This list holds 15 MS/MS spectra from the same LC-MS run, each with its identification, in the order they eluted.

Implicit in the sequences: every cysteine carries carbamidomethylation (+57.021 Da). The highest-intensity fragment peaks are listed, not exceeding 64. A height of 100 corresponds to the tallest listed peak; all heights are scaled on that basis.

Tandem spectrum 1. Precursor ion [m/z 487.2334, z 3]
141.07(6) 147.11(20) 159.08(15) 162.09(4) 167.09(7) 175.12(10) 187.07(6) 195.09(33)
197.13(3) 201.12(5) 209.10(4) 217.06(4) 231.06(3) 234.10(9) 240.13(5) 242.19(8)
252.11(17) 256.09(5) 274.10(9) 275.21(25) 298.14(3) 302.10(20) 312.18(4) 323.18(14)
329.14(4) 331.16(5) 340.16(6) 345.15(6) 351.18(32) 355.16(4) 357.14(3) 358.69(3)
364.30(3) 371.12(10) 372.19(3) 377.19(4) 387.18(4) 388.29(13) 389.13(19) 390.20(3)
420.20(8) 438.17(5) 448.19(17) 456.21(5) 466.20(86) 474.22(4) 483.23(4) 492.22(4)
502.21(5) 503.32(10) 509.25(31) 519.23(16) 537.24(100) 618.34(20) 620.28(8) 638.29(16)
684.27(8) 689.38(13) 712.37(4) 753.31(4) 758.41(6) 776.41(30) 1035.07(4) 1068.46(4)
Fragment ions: 141.07: int SA-H2O; 147.11: y1; 159.08: int SA; 167.09: a2; 187.07: int DA; 195.09: b2; 231.06: int DD; 234.10: b3-H2O; 242.19: int LK; 252.11: b3; 256.09: int SAD-H2O; 274.10: int SAD; 275.21: y2; 302.10: int ADD; 323.18: a4; 329.14: int GGVD; 351.18: b4; 388.29: y3; 389.13: int SADD; 448.19: b5-H2O; 466.20: b5; 503.32: y4; 509.25: a6; 519.23: b6-H2O; 537.24: b6; 618.34: y5; 620.28: b7-CH4SO; 684.27: b7; 689.38: y6; 758.41: y7-H2O; 776.41: y7
Top hit: HGGVDAM[Oxidation]SADDLKK
Estimated confidence: near certain
Formula: C59H98N18O23S; Observed mass: 1458.678 Da

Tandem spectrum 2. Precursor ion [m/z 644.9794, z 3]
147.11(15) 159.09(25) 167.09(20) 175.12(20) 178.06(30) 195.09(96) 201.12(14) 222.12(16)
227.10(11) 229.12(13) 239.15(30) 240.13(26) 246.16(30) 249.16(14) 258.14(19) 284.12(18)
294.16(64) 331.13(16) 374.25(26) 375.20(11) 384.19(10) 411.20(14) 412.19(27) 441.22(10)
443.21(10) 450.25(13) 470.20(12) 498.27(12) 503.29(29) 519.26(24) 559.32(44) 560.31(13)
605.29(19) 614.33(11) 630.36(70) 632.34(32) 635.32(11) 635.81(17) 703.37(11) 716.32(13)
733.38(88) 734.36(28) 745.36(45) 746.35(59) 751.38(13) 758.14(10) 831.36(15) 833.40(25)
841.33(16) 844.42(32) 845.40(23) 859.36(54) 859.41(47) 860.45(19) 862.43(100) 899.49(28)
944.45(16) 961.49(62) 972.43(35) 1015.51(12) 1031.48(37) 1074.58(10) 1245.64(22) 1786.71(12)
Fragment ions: 147.11: y1; 167.09: a2; 195.09: b2; 201.12: int VE-CO; 229.12: int VE; 294.16: b3; 374.25: y3; 441.22: b4; 503.29: y4; 614.33: y5-H2O; 632.34: y5; 733.38: y6; 831.36: a9; 844.42: y7-H2O; 845.40: y7-NH3; 859.36: b9; 862.43: y7; 961.49: y8; 972.43: b10; 1074.58: y9; 1245.64: y12
Top hit: GHVFSCGGGLVETEEARK
Estimated confidence: near certain
Formula: C81H129N25O28S; Observed mass: 1931.916 Da

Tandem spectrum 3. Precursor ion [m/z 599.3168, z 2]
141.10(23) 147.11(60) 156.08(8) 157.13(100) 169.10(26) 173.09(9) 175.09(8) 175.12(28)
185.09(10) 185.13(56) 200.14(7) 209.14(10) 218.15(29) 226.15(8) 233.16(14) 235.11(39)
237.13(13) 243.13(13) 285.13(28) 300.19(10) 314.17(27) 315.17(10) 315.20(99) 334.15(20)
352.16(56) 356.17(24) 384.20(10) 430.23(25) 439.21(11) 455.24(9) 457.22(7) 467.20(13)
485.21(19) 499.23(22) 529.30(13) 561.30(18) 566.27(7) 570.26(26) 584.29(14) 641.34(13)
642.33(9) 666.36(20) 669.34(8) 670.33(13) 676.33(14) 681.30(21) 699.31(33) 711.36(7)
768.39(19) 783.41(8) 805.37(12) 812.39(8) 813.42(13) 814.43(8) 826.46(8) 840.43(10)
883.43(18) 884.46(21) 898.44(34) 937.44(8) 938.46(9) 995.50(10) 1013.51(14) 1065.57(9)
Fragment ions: 141.10: int PA-CO; 147.11: y1; 157.13: a2; 169.10: int PA; 185.13: b2; 200.14: y2-H2O; 209.14: int HV-CO; 218.15: y2; 237.13: int HV; 243.13: int LE; 285.13: int FH; 314.17: b3; 315.20: y3; 352.16: int HVD; 356.17: int AFH; 384.20: int FHV; 430.23: y4; 455.24: int AFHV; 485.21: int EAFH; 499.23: int FHVD; 529.30: y5; 641.34: a6; 666.36: y6; 669.34: b6; 768.39: b7; 813.42: y7; 883.43: b8; 884.46: y8; 995.50: y9-H2O; 1013.51: y9
Top hit: ALEAFHVDPAK
Estimated confidence: near certain
Formula: C55H84N14O16; Observed mass: 1196.619 Da

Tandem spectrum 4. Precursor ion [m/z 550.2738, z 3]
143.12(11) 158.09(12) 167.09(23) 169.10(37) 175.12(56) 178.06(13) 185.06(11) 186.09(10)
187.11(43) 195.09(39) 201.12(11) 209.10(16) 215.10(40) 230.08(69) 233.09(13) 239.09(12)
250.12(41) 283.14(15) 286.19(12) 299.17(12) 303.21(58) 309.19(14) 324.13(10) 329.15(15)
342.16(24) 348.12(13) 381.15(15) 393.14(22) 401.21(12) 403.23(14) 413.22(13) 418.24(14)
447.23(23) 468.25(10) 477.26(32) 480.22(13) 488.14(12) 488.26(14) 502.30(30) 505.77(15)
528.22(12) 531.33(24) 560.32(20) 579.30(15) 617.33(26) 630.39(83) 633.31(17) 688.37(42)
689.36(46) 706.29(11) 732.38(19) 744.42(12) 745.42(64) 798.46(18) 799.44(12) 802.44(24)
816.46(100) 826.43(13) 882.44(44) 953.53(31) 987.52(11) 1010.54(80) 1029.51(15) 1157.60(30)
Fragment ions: 167.09: int GH-CO; 187.11: a2; 195.09: int GH; 209.10: int HA; 215.10: b2; 230.08: int DN; 286.19: y2-NH3; 303.21: y2; 329.15: b3; 342.16: int FGH; 381.15: int GHAD; 393.14: int DNY; 401.21: y3-NH3; 418.24: y3; 468.25: y8-H2O²⁺; 477.26: y8²⁺; 505.77: y9²⁺; 531.33: y4; 579.30: y10²⁺; 630.39: y5; 745.42: y6; 798.46: y7-H2O; 816.46: y7; 1010.54: y9; 1157.60: y10
Top hit: VDNYFGHADVLDRK
Estimated confidence: near certain
Formula: C73H109N21O23; Observed mass: 1647.800 Da

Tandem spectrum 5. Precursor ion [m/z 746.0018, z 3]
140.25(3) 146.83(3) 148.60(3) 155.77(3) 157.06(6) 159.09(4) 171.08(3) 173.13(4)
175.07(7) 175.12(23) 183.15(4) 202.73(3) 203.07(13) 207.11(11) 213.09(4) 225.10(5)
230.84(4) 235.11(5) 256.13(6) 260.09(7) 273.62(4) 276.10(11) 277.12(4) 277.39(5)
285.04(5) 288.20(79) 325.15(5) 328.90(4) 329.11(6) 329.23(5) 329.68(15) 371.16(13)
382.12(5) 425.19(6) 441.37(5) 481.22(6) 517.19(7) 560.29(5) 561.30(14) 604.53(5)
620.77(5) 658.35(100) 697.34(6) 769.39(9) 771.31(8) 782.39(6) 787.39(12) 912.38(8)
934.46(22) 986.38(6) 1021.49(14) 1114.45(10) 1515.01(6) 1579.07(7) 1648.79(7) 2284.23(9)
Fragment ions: 159.09: Imm-W; 175.07: a2; 175.12: y1; 203.07: b2; 207.11: int SF-CO; 225.10: int HS; 235.11: int SF; 256.13: int PGT; 260.09: b3; 277.12: int FE; 288.20: y2; 329.11: b4-H2O; 329.68: y6²⁺; 371.16: int PGTD; 425.19: int TWH; 561.30: y5; 658.35: y6; 771.31: b7; 787.39: y7; 934.46: y8; 1021.49: y9; 1114.45: b11
Top hit: SDGSTWHSAGQTSFEPGTDIR
Estimated confidence: near certain
Formula: C94H138N28O36; Observed mass: 2234.984 Da

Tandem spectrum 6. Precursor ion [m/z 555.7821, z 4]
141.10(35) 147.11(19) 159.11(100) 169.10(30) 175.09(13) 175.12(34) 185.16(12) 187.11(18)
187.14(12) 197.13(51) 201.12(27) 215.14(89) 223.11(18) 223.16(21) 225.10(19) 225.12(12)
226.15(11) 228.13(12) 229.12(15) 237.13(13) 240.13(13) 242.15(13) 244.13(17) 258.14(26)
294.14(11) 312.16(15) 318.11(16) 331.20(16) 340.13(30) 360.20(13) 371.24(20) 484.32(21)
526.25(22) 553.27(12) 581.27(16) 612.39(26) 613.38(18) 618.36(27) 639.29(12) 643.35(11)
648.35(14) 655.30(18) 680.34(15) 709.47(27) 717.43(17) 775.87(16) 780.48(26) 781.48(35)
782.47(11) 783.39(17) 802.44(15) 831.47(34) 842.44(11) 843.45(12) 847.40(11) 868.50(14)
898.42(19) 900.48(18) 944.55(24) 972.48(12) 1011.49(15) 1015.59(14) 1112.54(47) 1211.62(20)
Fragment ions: 147.11: y1; 215.14: a2; 225.12: b2-H2O; 228.13: int VGA; 242.15: int GAI; 244.13: int SVG; 258.14: y2-H2O; 312.16: b3-H2O; 340.13: int DSH; 526.25: y4; 655.30: y5; 775.87: y13²⁺; 783.39: y6; 898.42: y7; 1011.49: y8; 1112.54: y9; 1211.62: y10
Top hit: EISVGAIDSHVTLDKESYEK
Estimated confidence: very likely
Formula: C96H154N24O36; Observed mass: 2219.099 Da

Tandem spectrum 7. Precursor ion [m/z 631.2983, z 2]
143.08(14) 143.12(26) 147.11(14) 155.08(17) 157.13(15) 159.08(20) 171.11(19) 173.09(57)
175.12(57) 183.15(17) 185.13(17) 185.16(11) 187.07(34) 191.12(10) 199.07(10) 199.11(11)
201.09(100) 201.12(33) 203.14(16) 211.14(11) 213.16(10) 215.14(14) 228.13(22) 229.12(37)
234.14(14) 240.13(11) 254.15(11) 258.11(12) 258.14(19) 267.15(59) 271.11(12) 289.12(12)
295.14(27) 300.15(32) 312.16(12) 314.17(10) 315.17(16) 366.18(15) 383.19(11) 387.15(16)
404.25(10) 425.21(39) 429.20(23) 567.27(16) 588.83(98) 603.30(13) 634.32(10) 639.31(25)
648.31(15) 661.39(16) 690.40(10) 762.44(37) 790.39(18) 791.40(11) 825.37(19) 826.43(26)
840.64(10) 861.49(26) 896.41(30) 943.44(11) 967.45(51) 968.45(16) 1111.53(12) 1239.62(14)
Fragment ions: 175.12: y1; 258.11: int AAD; 267.15: a2; 295.14: b2; 366.18: b3; 425.21: y3; 639.31: y5; 825.37: y7; 896.41: y8; 967.45: y9
Top hit: FFAAADVDYSR
Estimated confidence: near certain
Formula: C58H80N14O18; Observed mass: 1260.582 Da

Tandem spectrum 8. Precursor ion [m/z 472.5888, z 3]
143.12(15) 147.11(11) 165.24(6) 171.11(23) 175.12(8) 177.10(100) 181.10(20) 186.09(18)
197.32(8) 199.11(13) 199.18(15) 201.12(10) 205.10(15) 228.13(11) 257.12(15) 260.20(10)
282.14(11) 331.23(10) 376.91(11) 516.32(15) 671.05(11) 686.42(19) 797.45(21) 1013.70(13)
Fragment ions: 143.12: int GL-CO; 147.11: y1; 171.11: int GL; 177.10: a2; 181.10: int PT-H2O; 186.09: int AN; 199.11: int PT; 205.10: b2; 257.12: int ANA; 260.20: y2; 331.23: y3; 516.32: y5; 686.42: y7
Top hit: GFEPTPTGLANALK
Estimated confidence: very likely
Formula: C64H102N16O20; Observed mass: 1414.745 Da

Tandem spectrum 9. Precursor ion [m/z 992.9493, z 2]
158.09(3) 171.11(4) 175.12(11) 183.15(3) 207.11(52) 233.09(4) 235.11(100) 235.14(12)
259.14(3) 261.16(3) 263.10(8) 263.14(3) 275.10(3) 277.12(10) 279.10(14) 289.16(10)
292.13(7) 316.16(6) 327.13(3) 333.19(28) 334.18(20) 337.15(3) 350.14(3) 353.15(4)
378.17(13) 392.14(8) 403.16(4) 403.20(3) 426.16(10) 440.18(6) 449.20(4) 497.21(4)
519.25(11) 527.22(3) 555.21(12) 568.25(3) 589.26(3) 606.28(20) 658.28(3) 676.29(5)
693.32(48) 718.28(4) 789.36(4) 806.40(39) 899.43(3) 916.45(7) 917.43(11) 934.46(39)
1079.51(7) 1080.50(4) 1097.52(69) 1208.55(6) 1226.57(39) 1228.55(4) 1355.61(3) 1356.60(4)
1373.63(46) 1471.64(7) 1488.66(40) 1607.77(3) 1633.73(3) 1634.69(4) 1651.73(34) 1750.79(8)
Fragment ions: 158.09: y1-NH3; 171.11: int AV; 175.12: y1; 207.11: a2; 235.11: b2; 235.14: int VY-CO; 259.14: y2-NH3; 263.10: int DF; 263.14: int VY; 277.12: int FE; 279.10: int YD; 292.13: int YQ; 316.16: b3-H2O; 333.19: y3; 334.18: b3; 378.17: int VYD; 392.14: int DFE; 440.18: int FEY; 449.20: int AVYD; 519.25: y5; 555.21: int YDFE; 589.26: y6-NH3; 606.28: y6; 676.29: y7-NH3; 693.32: y7; 806.40: y8; 916.45: y9-H2O; 917.43: y9-NH3; 934.46: y9; 1079.51: y10-H2O; 1080.50: y10-NH3; 1097.52: y10; 1208.55: y11-H2O; 1226.57: y11; 1355.61: y12-H2O; 1356.60: y12-NH3; 1373.63: y12; 1471.64: y13-NH3; 1488.66: y13; 1633.73: y14-H2O; 1634.69: b14-H2O; 1651.73: y14; 1750.79: y15
Top hit: YAVYDFEYQLSSGEGTR
Estimated confidence: near certain
Formula: C89H125N21O31; Observed mass: 1983.884 Da

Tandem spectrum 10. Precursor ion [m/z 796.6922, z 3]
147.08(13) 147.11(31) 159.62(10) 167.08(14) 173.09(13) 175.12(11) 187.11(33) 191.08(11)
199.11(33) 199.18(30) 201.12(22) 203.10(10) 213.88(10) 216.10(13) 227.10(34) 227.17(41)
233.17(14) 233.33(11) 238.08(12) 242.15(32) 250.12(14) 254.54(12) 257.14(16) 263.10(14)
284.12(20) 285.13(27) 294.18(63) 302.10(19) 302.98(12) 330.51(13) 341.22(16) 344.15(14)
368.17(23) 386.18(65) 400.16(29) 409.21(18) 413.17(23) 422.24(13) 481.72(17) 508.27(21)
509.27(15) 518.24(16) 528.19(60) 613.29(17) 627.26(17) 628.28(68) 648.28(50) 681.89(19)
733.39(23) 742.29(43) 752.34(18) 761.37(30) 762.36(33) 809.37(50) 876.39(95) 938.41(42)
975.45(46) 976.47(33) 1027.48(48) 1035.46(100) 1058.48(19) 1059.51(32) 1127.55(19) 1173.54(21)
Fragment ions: 147.11: y1; 199.11: int PE-CO; 201.12: int VT; 216.10: int TN; 227.10: int PE; 257.14: int FH-CO; 263.10: int FD; 284.12: int PEG; 285.13: int FH; 294.18: y2; 302.10: int GED; 344.15: int DLD; 368.17: b3-H2O; 386.18: b3; 400.16: int HFD; 409.21: y3; 508.27: y4; 518.24: y9²⁺; 528.19: int PEGED; 627.26: int PEGEDV; 648.28: b5; 752.34: y6; 761.37: b6; 809.37: y7; 876.39: b7; 938.41: y8; 975.45: b8; 1035.46: y9; 1058.48: b9-H2O
Top hit: TFHFDLDVTNYPEGEDVDFK
Estimated confidence: near certain
Formula: C109H150N24O37; Observed mass: 2387.055 Da

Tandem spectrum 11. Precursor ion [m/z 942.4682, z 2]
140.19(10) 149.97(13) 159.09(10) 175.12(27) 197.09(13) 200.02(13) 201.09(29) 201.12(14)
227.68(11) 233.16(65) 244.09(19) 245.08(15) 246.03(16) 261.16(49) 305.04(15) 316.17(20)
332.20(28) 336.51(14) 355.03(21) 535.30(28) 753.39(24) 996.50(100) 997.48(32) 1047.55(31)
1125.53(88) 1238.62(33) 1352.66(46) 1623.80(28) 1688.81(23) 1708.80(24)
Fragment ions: 175.12: y1; 201.09: int AE; 233.16: a2; 261.16: b2; 332.20: b3; 535.30: y5; 753.39: y7; 996.50: y10; 1125.53: y11; 1238.62: y12; 1352.66: y13; 1623.80: y16
Top hit: LFAAENLEGGEFAGGFVR
Estimated confidence: near certain
Formula: C86H126N22O26; Observed mass: 1882.922 Da

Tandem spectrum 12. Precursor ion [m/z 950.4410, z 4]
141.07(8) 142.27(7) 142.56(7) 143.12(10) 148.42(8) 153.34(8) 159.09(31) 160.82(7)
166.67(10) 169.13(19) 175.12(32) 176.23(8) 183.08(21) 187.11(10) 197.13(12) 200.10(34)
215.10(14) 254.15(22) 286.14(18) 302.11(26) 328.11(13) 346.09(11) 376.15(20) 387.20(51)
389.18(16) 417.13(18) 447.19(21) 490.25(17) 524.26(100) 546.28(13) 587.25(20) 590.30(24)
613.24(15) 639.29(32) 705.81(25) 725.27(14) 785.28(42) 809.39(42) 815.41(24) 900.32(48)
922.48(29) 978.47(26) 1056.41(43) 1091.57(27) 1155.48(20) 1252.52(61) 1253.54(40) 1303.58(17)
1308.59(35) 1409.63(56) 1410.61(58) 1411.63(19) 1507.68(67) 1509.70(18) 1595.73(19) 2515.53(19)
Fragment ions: 159.09: Imm-W; 175.12: y1; 183.08: b2-NH3; 187.11: int DV-CO; 200.10: b2; 215.10: int DV; 286.14: int DVA; 302.11: int WD; 328.11: int PDD; 346.09: int DDD; 387.20: y3; 389.18: int PQY; 417.13: int ADDD; 524.26: y4; 546.28: b9²⁺; 590.30: b5; 639.29: y5; 809.39: y7; 815.41: b7; 922.48: y8; 978.47: b8; 1091.57: b9; 1409.63: y12; 1507.68: b13
Top hit: AQFSRPQYLADDDILWDVAANPDDCLGLDHPDR
Estimated confidence: very likely
Formula: C165H244N46O56S; Observed mass: 3797.735 Da

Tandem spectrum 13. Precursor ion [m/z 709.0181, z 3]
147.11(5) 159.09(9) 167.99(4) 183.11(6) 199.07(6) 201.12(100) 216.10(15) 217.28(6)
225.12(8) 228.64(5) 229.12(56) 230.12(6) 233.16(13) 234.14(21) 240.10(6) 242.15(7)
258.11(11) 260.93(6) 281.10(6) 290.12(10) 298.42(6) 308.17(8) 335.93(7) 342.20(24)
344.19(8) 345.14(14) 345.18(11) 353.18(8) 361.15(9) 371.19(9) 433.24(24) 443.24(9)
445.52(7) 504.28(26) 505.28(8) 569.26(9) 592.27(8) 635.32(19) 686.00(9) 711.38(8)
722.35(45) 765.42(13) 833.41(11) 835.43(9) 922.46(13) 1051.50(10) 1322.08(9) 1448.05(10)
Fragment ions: 147.11: y1; 201.12: a2; 216.10: int SQ; 229.12: b2; 230.12: int QE-CO; 234.14: y2; 240.10: int QE-H2O; 242.15: int LQ; 258.11: int QE; 290.12: int SMA; 342.20: b3; 344.19: y3-H2O; 345.14: int SQE; 345.18: y3-NH3; 353.18: int QEL-H2O; 361.15: int SMAA; 371.19: int QEL; 433.24: y4; 504.28: y5; 635.32: y6; 722.35: y7; 833.41: b7; 835.43: y8; 922.46: y9; 1051.50: y10
Top hit: DIIFSQELQESLSMAAQSK
Estimated confidence: near certain
Formula: C91H149N23O33S; Observed mass: 2124.032 Da

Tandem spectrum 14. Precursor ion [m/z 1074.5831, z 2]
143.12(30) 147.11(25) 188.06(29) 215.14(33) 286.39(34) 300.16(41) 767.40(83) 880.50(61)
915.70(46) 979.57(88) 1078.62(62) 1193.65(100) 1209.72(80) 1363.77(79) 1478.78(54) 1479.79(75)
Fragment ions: 767.40: y7; 880.50: y8; 979.57: y9; 1078.62: y10; 1193.65: y11; 1363.77: y13; 1478.78: y14; 1479.79: y14+i
Top hit: LAVETGVDGLDVVIGTSSFLR
Estimated confidence: very likely
Formula: C95H158N24O32; Observed mass: 2147.152 Da

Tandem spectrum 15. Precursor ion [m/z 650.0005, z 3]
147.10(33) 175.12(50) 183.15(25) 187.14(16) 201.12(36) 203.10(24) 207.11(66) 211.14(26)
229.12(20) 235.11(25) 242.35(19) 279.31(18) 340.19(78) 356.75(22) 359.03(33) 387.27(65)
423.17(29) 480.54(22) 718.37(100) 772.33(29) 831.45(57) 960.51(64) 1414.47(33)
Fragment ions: 175.12: y1; 183.15: int PL-CO; 201.12: int LS; 207.11: a2; 211.14: int PL; 229.12: int EV; 235.11: b2; 340.19: int EPL; 387.27: y3; 718.37: y6; 831.45: y7; 960.51: y8
Top hit: SFSEPLEVVELSEDVLR
Estimated confidence: very likely
Formula: C86H138N20O31; Observed mass: 1946.980 Da

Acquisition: The specimen is from Madurella mycetomatis. The sample: strain: MM55; material: mycelia; treatment: iron limitation; time: 7 days; medium: iron-deplete yeast nitrogen base with glucose and glutamine, pH 6.5; extract: SDS lysate, FASP tryptic digest. Proteins were digested with trypsin. Peptides were fragmented with HCD and the spectra were recorded on Q Exactive.